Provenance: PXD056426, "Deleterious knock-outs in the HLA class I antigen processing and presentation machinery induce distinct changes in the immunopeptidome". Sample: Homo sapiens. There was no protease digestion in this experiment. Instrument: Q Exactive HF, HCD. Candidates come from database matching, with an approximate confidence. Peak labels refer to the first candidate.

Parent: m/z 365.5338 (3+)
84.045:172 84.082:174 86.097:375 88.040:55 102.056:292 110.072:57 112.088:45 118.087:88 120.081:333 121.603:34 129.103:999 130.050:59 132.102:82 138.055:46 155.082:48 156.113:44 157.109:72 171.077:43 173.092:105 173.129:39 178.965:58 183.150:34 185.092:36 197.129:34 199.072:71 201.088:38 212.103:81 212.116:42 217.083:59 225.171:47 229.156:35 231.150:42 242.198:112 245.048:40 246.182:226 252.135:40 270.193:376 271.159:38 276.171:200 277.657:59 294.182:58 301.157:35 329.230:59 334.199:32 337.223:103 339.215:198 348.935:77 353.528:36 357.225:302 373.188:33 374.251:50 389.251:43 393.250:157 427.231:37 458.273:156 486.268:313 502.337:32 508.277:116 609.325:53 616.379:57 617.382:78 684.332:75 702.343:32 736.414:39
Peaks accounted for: 84.045 imm(E-18) | 84.082 imm(K-17) | 86.097 imm(L/I) | 88.040 imm(D) | 102.056 imm(E) | 112.088 imm(R-17) | 118.087 y1 | 120.081 imm(F) | 197.129 y3^2 | 199.072 int. SE-18 | 217.083 int. SE | 229.156 y2-17 | 242.198 a2 | 246.182 y2 | 270.193 b2 | 276.171 int. FK | 329.230 a3 | 339.215 b3-18 | 357.225 b3 | 393.250 y3 | 458.273 a4 | 486.268 b4 | 508.277 y4 | 609.325 y5 | 684.332 b6-18 | 702.343 b6
Peptide call: RLSETDFKV
How sure: high, 99%
Other possibilities: none in contention
Molecular formula: C48H79N13O16
Monoisotopic mass: 1093.5768 Da
Precursor mass error: +2.6 ppm
Backbone bonds with an ion: 7 of 8
Protein: Pre-mRNA-splicing regulator WTAP (WTAP, Q15007)
Order taken from the database: R1-L2